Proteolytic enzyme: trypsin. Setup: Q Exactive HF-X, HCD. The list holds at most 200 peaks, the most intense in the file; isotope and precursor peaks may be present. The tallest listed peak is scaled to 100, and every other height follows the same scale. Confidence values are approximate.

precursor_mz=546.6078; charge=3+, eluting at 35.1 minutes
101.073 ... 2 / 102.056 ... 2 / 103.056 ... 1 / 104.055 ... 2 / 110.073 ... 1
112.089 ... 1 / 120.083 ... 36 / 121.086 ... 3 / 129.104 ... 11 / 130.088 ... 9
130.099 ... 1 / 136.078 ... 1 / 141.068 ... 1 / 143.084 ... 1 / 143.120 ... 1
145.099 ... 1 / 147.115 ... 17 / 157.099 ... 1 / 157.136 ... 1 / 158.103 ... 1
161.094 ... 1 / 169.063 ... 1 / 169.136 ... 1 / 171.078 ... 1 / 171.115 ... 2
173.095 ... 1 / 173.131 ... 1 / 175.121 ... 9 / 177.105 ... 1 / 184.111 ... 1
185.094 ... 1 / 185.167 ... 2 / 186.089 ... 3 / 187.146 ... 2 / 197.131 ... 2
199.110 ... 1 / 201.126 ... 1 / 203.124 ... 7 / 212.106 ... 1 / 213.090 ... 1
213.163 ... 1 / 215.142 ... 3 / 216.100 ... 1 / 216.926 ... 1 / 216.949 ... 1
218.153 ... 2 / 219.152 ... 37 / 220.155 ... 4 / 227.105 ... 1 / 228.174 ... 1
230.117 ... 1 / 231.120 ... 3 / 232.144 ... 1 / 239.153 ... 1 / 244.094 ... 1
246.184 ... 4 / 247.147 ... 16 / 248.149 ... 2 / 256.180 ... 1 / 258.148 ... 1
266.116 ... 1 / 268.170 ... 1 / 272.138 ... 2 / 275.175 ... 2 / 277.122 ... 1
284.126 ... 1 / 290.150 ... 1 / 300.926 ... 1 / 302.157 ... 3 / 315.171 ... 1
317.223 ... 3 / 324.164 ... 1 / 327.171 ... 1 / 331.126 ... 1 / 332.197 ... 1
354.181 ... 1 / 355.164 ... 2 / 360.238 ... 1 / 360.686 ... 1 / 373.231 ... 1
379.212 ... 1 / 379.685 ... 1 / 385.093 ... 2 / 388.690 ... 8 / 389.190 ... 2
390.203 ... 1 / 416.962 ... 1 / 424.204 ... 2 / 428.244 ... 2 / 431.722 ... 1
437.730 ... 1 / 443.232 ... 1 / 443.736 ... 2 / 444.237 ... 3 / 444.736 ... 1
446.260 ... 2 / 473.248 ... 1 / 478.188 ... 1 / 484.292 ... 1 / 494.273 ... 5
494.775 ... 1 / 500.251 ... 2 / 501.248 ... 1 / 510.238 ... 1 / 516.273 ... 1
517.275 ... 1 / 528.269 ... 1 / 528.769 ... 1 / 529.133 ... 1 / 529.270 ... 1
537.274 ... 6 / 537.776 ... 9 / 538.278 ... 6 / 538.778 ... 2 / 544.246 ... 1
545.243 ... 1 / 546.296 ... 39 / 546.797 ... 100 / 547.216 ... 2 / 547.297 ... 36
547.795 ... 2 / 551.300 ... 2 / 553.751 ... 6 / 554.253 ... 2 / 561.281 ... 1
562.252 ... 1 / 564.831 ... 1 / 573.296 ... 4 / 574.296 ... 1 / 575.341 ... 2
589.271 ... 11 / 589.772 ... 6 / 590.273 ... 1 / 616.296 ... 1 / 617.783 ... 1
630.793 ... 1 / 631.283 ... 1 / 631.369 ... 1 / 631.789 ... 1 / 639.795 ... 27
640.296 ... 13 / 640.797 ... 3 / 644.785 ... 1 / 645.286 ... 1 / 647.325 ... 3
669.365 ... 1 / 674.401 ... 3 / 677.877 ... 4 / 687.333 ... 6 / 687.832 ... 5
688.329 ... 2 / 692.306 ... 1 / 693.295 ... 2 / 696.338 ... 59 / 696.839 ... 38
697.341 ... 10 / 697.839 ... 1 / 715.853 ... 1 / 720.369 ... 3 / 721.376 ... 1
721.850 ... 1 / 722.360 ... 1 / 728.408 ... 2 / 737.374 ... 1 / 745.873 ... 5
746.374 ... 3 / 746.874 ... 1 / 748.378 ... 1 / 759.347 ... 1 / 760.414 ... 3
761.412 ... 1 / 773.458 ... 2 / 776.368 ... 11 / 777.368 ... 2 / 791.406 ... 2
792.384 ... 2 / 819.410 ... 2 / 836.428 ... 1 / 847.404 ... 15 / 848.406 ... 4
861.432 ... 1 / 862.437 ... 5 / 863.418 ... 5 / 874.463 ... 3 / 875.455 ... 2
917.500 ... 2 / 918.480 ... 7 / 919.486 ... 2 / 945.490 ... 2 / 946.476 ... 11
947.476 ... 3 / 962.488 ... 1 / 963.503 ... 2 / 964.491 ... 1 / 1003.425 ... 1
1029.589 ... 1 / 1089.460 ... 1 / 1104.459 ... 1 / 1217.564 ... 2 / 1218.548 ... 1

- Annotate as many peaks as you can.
  y1 at 175.121, y2 at 290.150, y4 at 561.281, y6 at 776.368, y6 2+ at 388.690, y8 2+ at 510.238, y9 2+ at 553.751, y10 2+ at 589.271, y11 2+ at 639.795, y12 2+ at 696.338, y13 2+ at 745.873, b2 at 247.147, b8 at 862.437, y2-H2O at 272.138, y3-H2O at 428.244, y5-NH3 at 631.283, y6-NH3 at 759.347, y6-H2O 2+ at 379.685, y9-NH3 at 1089.460, y11-H2O 2+ at 630.793, y12-H2O 2+ at 687.333, a2 at 219.152, precursor 2+ at 819.410, TA-CO internal at 145.099, TA internal at 173.095, VL-CO internal at 185.167, LT-CO internal at 187.146, LT-H2O internal at 197.131, VL internal at 213.163, LT internal at 215.142, SQ internal at 216.100, QD internal at 244.094, SQD internal at 331.126, Imm-Q at 101.073, Imm-R-NH3 at 112.089, Imm-F at 120.083, Imm-F iso1 at 121.086, a2 iso1 at 220.155, b2 iso1 at 248.149, y6 2+ iso1 at 389.190, y9 2+ iso1 at 554.253, y10 2+ iso1 at 589.772, y10 2+ iso2 at 590.273, y11 2+ iso1 at 640.296, y11 2+ iso2 at 640.797, y12-H2O 2+ iso1 at 687.832, y12-H2O 2+ iso2 at 688.329, y12 2+ iso1 at 696.839, y12 2+ iso2 at 697.341, y12 2+ iso3 at 697.839, y13 2+ iso1 at 746.374, y13 2+ iso2 at 746.874, y6 iso1 at 777.368

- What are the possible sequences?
  FVLTASQDQSDRDR
Match probability: 99%
Likely also present: QTAAFGHFGR, 2+, precursor 546.28. Ions: b2 at 230.117, y2 at 232.144, y3 at 379.212, y4 at 516.273, y5 at 573.296, y6 at 720.369, y7 at 791.406